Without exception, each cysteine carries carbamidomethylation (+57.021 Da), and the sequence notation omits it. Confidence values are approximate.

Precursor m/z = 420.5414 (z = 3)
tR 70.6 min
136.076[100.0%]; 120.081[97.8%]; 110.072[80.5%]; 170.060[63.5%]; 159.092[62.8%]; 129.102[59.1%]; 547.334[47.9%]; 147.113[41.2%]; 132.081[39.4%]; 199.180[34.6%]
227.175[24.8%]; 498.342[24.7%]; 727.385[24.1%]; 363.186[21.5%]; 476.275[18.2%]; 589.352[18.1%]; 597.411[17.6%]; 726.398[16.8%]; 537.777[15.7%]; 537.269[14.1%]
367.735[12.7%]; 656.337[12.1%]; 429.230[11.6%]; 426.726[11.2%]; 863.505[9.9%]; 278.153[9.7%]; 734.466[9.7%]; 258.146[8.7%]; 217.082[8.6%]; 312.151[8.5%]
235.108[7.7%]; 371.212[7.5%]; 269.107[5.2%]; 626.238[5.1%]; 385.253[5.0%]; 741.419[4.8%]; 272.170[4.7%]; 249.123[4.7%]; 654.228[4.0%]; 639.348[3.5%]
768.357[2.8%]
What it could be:
1. WTDMHILSEK | 0.99
Calculated mass: 1258.6016 Da | Error: +0.6 ppm | Backbone bonds with an ion: 6 of 9 | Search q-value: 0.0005 | Taxon: Caenorhabditis elegans | Neutral mass: 1258.602 Da
Peak labels:
y1: 147.113
y3: 363.186
y4: 476.275
y5: 589.352
y7^2+: 429.230
y9^2+: 537.269
y1-H2O: 129.102
y2-H2O: 258.146
Imm-H: 110.072
Imm-W: 159.092

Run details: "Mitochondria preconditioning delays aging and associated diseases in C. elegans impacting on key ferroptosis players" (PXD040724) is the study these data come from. The biological material was derived from Caenorhabditis elegans. About 4000 worms per sample lysed with a TissueLyser II, in-solution tryptic digestion, micro-SPE clean-up, LC-MS/MS on a Q Exactive. Protein digestion was performed with trypsin. Instrument for these spectra: Q Exactive.